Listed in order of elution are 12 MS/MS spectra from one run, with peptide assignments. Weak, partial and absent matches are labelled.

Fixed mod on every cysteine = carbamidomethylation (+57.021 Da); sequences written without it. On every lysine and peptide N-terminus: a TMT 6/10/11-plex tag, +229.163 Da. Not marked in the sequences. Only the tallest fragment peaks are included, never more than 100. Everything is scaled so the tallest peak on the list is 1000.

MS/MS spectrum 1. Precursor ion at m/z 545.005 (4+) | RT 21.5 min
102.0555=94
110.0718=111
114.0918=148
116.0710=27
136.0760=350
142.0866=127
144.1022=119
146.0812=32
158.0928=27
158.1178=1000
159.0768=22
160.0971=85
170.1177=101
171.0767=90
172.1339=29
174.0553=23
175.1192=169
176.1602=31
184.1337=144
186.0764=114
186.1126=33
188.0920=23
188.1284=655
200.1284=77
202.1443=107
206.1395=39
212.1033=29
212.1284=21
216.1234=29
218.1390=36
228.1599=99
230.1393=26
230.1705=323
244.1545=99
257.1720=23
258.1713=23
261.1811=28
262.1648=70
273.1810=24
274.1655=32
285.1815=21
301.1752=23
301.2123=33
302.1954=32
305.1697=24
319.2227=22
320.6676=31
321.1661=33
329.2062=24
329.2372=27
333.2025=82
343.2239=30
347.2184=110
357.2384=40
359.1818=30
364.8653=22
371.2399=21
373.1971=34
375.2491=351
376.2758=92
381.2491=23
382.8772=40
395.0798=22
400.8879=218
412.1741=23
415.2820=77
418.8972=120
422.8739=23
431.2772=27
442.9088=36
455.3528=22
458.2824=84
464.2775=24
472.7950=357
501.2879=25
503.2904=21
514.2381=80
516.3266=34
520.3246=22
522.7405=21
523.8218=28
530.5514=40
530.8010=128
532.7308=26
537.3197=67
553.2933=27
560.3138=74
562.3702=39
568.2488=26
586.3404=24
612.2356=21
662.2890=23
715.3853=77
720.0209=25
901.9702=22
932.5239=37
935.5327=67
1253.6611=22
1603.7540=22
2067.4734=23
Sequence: VEQEYVASAM(+15.99)HGDSHDR as its M+1 isotope [65%]
Neutral mass: 2175.991 Da (M+1 peak)
Ion assignments:
ion	m/z
Imm-E	102.0555
Imm-H	110.0718
Imm-Y	136.0760
y1-NH3	158.0928
y1	175.1192
cleaved tag	230.1705
b1	329.2372
y7++	412.1741
b2	458.2824
y4	514.2381
b3	586.3404
y5-NH3	612.2356
b4	715.3853

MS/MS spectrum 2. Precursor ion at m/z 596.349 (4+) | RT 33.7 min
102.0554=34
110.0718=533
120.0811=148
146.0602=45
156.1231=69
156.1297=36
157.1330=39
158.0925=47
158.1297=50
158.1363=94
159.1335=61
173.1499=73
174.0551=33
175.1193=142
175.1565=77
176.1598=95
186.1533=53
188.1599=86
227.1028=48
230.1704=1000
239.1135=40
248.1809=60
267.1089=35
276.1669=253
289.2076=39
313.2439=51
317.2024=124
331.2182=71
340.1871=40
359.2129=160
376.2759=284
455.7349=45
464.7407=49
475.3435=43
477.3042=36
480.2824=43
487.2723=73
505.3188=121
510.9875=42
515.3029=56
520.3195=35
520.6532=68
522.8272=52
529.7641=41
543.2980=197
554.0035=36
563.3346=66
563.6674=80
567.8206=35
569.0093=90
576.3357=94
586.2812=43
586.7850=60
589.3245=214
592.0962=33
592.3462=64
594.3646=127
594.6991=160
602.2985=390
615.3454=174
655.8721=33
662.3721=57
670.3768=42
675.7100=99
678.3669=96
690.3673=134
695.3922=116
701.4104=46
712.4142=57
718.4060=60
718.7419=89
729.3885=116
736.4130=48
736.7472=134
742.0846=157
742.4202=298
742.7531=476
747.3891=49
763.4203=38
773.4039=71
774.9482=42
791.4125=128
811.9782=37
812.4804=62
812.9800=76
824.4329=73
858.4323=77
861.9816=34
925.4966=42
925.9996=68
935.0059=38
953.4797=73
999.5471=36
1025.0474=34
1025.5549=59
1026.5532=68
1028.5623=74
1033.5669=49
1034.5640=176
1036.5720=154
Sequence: EQDKLKEEW(+3.99)EK [90%]
Mods: oxidation to kynurenine on W9 | Calculated monoisotopic mass: 2381.3614 Da | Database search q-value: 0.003 | Neutral mass: 2381.367 Da
Ion assignments:
ion	m/z
Imm-E	102.0554
cleaved tag	230.1704
a1	331.2182
b1	359.2129
y1	376.2759
b6+++	477.3042
b4++	480.2824
b2	487.2723
y2	505.3188
b7+++	520.3195
b8+++	563.3346
b8+++ isotope	563.6674
precursor-NH3++++	592.0962
precursor-NH3++++ isotope	592.3462
y8+++	594.3646
y8+++ isotope	594.6991
b3	602.2985
y6++	655.8721
y3-NH3	678.3669
y3	695.3922
y7++	712.4142
y4	824.4329
y5	953.4797

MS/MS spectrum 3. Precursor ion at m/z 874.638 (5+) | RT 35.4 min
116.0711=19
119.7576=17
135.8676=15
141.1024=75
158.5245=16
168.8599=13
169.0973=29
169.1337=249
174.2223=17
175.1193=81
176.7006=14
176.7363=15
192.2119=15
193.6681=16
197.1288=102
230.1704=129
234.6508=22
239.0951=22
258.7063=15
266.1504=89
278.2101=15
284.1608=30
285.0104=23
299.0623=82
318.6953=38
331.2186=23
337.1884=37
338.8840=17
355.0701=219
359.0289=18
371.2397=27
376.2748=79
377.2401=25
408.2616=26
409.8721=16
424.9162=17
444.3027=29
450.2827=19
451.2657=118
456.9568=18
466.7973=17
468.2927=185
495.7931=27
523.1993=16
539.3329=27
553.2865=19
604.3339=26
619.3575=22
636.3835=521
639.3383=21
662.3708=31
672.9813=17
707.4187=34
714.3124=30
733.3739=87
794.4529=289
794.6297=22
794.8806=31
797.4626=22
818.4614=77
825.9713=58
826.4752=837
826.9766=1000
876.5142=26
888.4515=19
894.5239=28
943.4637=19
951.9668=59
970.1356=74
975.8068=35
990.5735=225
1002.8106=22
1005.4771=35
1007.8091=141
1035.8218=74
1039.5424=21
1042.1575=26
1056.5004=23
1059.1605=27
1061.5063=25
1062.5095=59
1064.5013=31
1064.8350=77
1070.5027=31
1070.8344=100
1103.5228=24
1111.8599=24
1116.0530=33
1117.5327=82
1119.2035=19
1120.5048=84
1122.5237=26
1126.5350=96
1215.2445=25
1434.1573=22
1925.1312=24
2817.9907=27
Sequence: TLCEEEDEGHIRP(+15.99)QQAAARPSSAEDTSPAPVSAPAPPVR [10%]; alternatively TLCEEEDEGHIRPQQAAARPSSAEDTSP(+15.99)APVSAPAPPVR [10%]; alternatively TLCEEEDEGHIRPQQAAARP(+15.99)SSAEDTSPAPVSAPAPPVR [10%]
Neutral mass: 4368.154 Da
Ion assignments for the leading candidate:
ion	m/z
y1	175.1193
cleaved tag	230.1704
y4++	234.6508
int PAP	266.1504
int PVS	284.1608
y6++	318.6953
b1	331.2186
int APAP	337.1884
y3	371.2397
b2	444.3027
y4-H2O	450.2827
y4-NH3	451.2657
y4	468.2927
y10++	495.7931
y5	539.3329
b3	604.3339
y6-NH3	619.3575
y6	636.3835
y7	707.4187
b4	733.3739
y8	794.4529
b24+++	970.1356
y10	990.5735
b26+++	1042.1575
b28+++	1103.5228

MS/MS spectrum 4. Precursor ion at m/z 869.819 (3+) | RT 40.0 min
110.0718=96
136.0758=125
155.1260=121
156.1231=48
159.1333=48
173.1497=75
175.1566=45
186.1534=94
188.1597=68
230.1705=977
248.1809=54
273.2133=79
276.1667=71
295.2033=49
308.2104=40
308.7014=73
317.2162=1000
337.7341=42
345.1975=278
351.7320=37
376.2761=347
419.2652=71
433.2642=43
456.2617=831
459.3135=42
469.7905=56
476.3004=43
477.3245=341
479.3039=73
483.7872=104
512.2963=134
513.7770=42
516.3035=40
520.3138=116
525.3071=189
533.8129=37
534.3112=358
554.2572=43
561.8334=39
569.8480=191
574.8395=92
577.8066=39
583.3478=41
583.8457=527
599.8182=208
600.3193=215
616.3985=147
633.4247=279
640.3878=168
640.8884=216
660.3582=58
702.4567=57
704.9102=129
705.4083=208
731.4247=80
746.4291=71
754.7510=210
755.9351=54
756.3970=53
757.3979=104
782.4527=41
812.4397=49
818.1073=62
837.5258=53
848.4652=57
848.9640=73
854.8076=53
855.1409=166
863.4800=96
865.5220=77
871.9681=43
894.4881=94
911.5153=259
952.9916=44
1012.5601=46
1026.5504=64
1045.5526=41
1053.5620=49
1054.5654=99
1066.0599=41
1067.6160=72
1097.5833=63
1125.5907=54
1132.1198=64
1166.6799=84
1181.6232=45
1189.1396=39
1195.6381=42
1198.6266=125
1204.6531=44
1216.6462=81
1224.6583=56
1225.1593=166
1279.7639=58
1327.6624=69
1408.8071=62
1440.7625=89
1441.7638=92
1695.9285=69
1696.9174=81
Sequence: DKYTTVLETADYDRTK as its M+1 isotope [99%]
Mods: only the fixed ones | Calculated monoisotopic mass: 2605.4208 Da | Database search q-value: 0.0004 | Neutral mass: 2606.435 Da (M+1 peak)
Ion assignments:
ion	m/z
Imm-Y	136.0758
cleaved tag	230.1705
y3-H2O++	308.2104
y3-NH3++	308.7014
y3++	317.2162
b1	345.1975
b2++	351.7320
y1	376.2761
b3++	433.2642
y5++	456.2617
y2-H2O	459.3135
y2	477.3245
b4++	483.7872
y6++	513.7770
b5-H2O++	525.3071
b5++	534.3112
b6-H2O++	574.8395
b6++	583.8457
y8++	599.8182
y8++ isotope	600.3193
y3-NH3	616.3985
y3	633.4247
b7++	640.3878
b7++ isotope	640.8884
b2	702.4567
b8++	704.9102
b8++ isotope	705.4083
y4-NH3	731.4247
b9-H2O++	746.4291
y15+++	754.7510
a3	837.5258
b11++	848.4652
b11++ isotope	848.9640
precursor-H2O+++	863.4800
b3	865.5220
y5-NH3	894.4881
y5	911.5153
y14++	952.9916
y6	1026.5504
b5	1067.6160
y7	1097.5833
b6	1166.6799
y8	1198.6266
b7	1279.7639
y9	1327.6624
b8	1408.8071
y10	1440.7625
y10 isotope	1441.7638
b11	1695.9285
b11 isotope	1696.9174

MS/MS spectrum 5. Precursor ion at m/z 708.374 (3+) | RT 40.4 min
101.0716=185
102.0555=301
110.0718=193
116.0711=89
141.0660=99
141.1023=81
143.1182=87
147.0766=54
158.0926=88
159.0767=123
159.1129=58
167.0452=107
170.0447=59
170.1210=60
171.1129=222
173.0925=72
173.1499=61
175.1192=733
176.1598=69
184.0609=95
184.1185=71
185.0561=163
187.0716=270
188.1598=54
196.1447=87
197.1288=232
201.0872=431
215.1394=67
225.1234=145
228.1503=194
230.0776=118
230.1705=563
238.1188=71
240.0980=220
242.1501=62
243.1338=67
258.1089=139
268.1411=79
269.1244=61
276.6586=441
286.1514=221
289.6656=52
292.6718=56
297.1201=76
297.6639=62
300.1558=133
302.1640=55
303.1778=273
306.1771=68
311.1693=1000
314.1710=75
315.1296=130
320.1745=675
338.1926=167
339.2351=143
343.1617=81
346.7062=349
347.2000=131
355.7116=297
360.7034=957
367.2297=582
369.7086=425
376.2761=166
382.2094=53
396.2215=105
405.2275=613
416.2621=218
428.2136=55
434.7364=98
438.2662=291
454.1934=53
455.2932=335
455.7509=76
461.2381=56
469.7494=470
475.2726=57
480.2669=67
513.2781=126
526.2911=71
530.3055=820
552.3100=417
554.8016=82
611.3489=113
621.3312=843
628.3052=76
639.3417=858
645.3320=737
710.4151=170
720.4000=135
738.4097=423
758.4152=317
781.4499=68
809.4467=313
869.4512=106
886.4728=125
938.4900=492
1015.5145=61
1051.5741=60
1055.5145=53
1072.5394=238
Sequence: no peptide assigned
Neutral mass: 2122.100 Da

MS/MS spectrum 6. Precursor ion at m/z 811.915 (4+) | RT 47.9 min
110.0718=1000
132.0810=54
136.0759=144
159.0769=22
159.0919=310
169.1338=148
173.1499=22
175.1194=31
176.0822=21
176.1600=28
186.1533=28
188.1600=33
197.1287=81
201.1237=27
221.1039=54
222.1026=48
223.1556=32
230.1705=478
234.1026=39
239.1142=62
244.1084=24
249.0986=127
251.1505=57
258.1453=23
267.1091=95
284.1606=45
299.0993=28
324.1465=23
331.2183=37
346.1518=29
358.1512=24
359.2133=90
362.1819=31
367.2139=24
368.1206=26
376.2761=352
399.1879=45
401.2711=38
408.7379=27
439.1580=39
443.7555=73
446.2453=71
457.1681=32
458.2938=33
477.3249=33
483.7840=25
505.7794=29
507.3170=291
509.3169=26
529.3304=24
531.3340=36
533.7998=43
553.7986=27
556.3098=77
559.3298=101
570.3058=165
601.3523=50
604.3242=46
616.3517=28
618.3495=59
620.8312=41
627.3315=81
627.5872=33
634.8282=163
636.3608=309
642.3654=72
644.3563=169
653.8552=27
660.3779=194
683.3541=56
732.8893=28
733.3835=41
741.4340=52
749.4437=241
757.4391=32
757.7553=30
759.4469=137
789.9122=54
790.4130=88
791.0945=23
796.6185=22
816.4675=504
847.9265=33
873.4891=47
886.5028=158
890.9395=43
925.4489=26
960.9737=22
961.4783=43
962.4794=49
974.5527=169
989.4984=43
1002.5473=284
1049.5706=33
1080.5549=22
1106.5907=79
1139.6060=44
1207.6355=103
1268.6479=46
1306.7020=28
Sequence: ESITVGWHEPVSN(+0.98)GGSAVTGYHLEMK [90%]
Mods: deamidation on N13 | Calculated monoisotopic mass: 3243.6276 Da | Neutral mass: 3243.631 Da
Ion assignments:
ion	m/z
Imm-H	110.0718
Imm-Y	136.0759
int SA	159.0769
Imm-W	159.0919
int PV-CO	169.1338
int PV	197.1287
int SI	201.1237
int HL-CO	223.1556
cleaved tag	230.1705
int HE-CO	239.1142
int GW	244.1084
int HE-H2O	249.0986
int HL	251.1505
int TVG	258.1453
int HE	267.1091
int PVS	284.1606
int WH	324.1465
a1	331.2183
int GYH	358.1512
b1	359.2133
y1	376.2761
int PVSN(+0.98)	399.1879
y5++	443.7555
b2	446.2453
y2	507.3170
a3	531.3340
y7++	553.7986
b3	559.3298
b8++	570.3058
y8++	604.3242
y3-H2O	618.3495
b9++	634.8282
y3	636.3608
b4-H2O	642.3654
y9++	653.8552
b4	660.3779
b10++	683.3541
b11++	732.8893
b5-H2O	741.4340
y4	749.4437
b5	759.4469
y13++	789.9122
y13++ isotope	790.4130
b6	816.4675
y5	886.5028
b15++	890.9395
b16-H2O++	925.4489
b17-H2O++	960.9737
b17-H2O++ isotope	961.4783
a7	974.5527
b7	1002.5473
y6	1049.5706
y7	1106.5907
b8	1139.6060
y8	1207.6355
b9	1268.6479
y9	1306.7020

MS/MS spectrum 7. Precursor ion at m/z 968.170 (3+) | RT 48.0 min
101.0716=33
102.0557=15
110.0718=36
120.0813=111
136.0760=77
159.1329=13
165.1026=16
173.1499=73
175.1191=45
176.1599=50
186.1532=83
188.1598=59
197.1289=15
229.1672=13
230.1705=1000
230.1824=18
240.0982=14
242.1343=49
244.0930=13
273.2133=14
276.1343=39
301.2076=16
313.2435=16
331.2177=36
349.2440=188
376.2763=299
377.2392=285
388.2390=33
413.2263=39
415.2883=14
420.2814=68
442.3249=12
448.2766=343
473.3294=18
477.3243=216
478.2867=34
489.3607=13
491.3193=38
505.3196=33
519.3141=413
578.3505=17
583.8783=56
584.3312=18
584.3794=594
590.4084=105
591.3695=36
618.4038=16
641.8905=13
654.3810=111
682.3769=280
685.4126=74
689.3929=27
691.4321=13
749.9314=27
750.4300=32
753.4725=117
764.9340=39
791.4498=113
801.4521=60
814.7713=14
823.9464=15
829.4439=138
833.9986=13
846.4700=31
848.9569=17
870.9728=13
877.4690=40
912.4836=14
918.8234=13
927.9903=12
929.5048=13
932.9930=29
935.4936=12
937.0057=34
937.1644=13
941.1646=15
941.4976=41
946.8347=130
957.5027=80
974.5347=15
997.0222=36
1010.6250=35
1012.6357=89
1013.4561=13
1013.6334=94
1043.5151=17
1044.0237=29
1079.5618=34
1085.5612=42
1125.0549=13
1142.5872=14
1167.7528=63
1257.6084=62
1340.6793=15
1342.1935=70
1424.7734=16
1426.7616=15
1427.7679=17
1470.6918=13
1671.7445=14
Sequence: FAAYFQQGDM(+15.99)ESN(+0.98)GKYITK [99%]
Mods: oxidation on M10 and deamidation on N13 | Calculated monoisotopic mass: 2901.4827 Da | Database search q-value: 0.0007 | Neutral mass: 2901.488 Da
Ion assignments:
ion	m/z
Imm-Q	101.0716
Imm-E	102.0557
Imm-F	120.0813
Imm-Y	136.0760
cleaved tag	230.1705
int FQ	276.1343
a1	349.2440
y1	376.2763
b1	377.2392
int GK	415.2883
a2	420.2814
b2	448.2766
y2	477.3243
a3	491.3193
b3	519.3141
int GKY	578.3505
y6++	584.3794
y3	590.4084
y7++	641.8905
a4	654.3810
b4	682.3769
y8++	685.4126
int GKYI	691.4321
y9++	749.9314
y9++ isotope	750.4300
y4	753.4725
a5	801.4521
b5	829.4439
a6	929.5048
precursor-CH4SO+++	946.8347
b6	957.5027
b7	1085.5612
b8	1142.5872
y6	1167.7528
b9	1257.6084
b13-CH4SO	1671.7445

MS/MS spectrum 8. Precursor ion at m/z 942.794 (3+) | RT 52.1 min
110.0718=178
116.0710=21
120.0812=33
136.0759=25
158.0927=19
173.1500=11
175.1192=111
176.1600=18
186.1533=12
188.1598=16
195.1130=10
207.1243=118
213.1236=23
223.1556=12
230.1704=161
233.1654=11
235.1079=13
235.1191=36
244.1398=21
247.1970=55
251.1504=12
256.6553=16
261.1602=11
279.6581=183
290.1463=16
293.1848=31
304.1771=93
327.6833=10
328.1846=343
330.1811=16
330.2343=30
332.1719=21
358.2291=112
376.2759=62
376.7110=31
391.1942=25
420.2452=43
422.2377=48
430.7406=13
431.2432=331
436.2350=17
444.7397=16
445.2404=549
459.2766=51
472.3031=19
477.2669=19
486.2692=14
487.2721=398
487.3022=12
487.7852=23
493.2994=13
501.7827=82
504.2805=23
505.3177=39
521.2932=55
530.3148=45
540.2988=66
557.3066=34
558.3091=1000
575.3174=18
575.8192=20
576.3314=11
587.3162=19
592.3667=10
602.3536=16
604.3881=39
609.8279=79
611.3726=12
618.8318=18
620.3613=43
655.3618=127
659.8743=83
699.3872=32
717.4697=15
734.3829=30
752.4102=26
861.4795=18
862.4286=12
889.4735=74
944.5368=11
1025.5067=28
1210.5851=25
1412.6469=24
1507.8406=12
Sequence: QEAPPHIFSISDN(+0.98)AYQFM(+15.99)LTDR [45%]; alternatively QEAPPHIFSISDNAYQ(+0.98)FM(+15.99)LTDR [40%]; alternatively QEAPPHIFSISDNAYQFM(+15.99)LTDR as its M+1 isotope [5%]
Neutral mass: 2825.360 Da
Ion assignments for the leading candidate:
ion	m/z
Imm-H	110.0718
Imm-F	120.0812
Imm-Y	136.0759
y1-NH3	158.0927
y1	175.1192
int PP	195.1130
int PH-CO	207.1243
int HI-CO	223.1556
cleaved tag	230.1704
int IF-CO	233.1654
int FS	235.1079
int PH	235.1191
int HI	251.1504
int IF	261.1602
y2	290.1463
a1	330.2343
int PPH	332.1719
b1	358.2291
y3	391.1942
b6-H2O++	436.2350
b6++	445.2404
a2	459.2766
y4-H2O	486.2692
b2	487.2721
b7++	501.7827
y4	504.2805
a3	530.3148
b3-H2O	540.2988
b3	558.3091
b8++	575.3174
b8++ isotope	575.8192
y5-CH4SO	587.3162
b9-H2O++	609.8279
b9++	618.8318
b4	655.3618
y6-CH4SO	734.3829
b5	752.4102
a6	861.4795
b6	889.4735
y8-CH4SO	1025.5067

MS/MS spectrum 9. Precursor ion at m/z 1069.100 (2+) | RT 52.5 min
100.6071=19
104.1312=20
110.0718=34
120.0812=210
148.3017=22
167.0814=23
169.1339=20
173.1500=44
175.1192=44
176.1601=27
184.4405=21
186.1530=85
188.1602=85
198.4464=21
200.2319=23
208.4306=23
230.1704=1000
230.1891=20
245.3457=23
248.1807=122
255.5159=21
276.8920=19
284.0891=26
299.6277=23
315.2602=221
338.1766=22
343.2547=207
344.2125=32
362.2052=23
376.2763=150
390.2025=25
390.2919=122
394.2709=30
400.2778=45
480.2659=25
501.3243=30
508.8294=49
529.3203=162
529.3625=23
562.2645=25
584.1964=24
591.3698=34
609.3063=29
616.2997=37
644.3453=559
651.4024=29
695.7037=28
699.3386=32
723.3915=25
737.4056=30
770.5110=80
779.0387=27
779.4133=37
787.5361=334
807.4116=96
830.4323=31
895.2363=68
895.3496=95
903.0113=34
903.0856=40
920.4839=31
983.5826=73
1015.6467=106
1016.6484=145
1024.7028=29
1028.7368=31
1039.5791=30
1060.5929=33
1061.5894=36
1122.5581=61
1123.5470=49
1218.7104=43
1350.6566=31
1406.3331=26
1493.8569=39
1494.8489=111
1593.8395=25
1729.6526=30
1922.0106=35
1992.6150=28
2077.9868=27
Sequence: IGEDYISDLDQLR(+14.02)K [90%]
Mods: methylation on R13 | Calculated monoisotopic mass: 2136.1832 Da | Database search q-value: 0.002 | Neutral mass: 2136.185 Da
Ion assignments:
ion	m/z
cleaved tag	230.1704
a1	315.2602
b1	343.2547
y1	376.2763
b2	400.2778
a3	501.3243
b3	529.3203
y2-NH3	529.3625
b4	644.3453
y4-NH3	770.5110
a5	779.4133
y4	787.5361
b5	807.4116
b6	920.4839
y6	1015.6467
precursor-NH3++	1060.5929
b8	1122.5581
b10	1350.6566
y10	1493.8569

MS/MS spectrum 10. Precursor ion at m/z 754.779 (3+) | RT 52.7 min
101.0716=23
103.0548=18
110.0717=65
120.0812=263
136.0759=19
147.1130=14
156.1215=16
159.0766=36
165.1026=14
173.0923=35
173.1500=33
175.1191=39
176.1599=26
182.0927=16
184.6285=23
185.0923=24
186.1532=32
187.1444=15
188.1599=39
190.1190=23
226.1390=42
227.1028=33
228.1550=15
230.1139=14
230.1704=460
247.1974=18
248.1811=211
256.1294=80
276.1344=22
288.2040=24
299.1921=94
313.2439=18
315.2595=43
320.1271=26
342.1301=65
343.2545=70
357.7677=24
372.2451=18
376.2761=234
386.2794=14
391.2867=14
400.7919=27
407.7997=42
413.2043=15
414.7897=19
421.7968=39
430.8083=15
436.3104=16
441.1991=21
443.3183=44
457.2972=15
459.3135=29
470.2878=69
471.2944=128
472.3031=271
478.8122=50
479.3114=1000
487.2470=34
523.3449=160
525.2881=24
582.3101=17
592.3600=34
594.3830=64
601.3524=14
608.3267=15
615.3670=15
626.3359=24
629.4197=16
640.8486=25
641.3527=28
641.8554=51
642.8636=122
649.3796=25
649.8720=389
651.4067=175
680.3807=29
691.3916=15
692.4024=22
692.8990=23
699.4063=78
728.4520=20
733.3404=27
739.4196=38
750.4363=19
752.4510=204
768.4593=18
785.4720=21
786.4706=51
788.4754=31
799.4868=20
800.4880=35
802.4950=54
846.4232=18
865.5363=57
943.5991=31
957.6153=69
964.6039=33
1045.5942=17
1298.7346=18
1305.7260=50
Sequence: no peptide assigned
Neutral mass: 2261.315 Da

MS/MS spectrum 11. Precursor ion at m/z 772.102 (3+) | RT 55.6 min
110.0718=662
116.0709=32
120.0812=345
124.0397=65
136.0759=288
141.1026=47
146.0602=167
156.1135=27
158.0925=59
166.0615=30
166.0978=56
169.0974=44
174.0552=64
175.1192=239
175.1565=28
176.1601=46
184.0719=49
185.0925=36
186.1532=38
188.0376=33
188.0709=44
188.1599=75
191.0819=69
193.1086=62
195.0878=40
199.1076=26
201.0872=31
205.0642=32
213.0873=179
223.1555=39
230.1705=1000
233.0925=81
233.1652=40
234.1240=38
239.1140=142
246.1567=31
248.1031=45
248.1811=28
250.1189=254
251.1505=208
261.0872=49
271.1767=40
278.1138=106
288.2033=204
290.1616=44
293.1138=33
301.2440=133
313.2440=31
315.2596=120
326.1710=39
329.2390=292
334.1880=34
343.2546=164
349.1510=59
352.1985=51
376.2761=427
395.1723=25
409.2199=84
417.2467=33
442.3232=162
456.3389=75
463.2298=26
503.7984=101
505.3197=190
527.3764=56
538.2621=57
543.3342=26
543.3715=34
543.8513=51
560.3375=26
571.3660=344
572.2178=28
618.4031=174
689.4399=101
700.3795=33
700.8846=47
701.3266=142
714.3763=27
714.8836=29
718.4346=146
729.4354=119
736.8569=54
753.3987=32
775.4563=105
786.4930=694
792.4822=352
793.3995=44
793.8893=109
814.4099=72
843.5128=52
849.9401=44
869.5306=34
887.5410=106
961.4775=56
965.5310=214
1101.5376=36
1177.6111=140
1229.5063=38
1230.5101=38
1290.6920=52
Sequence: VLEFGW(+3.99)PDLHTPALEK [90%]
Mods: oxidation to kynurenine on W6 | Calculated monoisotopic mass: 2313.2775 Da | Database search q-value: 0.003 | Neutral mass: 2313.284 Da
Ion assignments:
ion	m/z
Imm-H	110.0718
Imm-F	120.0812
int PA-CO	141.1026
int PA	169.0974
int PD-CO	185.0925
int TP	199.1076
int PD	213.0873
int LH-CO	223.1555
cleaved tag	230.1705
int HT	239.1140
int GW(+3.99)	248.1031
int LH	251.1505
a1	301.2440
int PDL	326.1710
b1	329.2390
int LHT-H2O	334.1880
int LHT	352.1985
y1	376.2761
int FGW(+3.99)	395.1723
b2	442.3232
int PDLH	463.2298
y7-H2O++	503.7984
y2	505.3197
a3	543.3715
y8-H2O++	560.3375
b3	571.3660
y3	618.4031
y4	689.4399
b10++	714.3763
b10++ isotope	714.8836
b4	718.4346
b5	775.4563
y5	786.4930
y6-H2O	869.5306
y6	887.5410
b6	965.5310
b8	1177.6111
b9	1290.6920

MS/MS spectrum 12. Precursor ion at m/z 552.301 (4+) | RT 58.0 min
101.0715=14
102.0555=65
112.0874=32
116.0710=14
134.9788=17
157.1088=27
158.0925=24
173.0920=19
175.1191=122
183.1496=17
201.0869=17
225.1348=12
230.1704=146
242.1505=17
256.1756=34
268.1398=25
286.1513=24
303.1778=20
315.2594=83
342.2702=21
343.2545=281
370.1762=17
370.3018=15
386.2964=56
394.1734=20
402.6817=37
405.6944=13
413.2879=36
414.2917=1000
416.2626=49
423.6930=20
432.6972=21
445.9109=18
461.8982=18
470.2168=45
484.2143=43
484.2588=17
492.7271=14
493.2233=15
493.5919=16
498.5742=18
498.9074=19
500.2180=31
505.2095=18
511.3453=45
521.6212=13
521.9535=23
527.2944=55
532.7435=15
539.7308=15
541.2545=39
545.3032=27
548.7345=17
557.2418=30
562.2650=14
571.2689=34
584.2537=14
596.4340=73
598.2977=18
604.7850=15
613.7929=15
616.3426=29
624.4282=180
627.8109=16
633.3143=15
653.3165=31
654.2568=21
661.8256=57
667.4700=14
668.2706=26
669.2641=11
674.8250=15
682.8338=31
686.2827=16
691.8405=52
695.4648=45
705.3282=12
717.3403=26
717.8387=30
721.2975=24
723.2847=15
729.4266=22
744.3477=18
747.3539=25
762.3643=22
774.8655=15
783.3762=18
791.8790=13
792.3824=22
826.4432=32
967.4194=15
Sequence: no reliable match
Neutral mass: 2205.175 Da

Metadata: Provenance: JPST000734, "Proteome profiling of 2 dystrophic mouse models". The analysed material came from Mus musculus. Sample details: strain: C57BL/6 background; material: tibialis anterior muscle; health: mixed: healthy and Duchenne muscular dystrophy models; time: 16 weeks of age; multiplexed genotypes: wild type, mdx, mdx52 (3 mice each); fraction: IEF fraction 60. The sample was digested using trypsin. MS2 spectra: HCD, acquired on Q Exactive.